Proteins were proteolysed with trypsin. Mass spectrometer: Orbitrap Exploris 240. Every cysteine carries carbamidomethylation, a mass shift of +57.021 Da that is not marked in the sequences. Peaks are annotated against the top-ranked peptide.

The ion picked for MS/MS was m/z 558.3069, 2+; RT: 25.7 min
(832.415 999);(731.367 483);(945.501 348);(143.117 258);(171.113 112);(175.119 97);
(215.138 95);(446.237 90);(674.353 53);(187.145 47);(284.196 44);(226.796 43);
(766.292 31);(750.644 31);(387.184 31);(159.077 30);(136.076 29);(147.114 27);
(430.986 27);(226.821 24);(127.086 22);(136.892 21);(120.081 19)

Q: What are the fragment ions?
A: 175.119 = y1, 446.237 = y4, 674.353 = y6, 731.367 = y7, 832.415 = y8, 945.501 = y9, 171.113 = b2, 284.196 = b3, 143.117 = a2, 159.077 = int(TG), 187.145 = int(IT-28), 215.138 = int(IT)

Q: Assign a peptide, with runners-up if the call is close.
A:
* GIITGDLGVDR 99%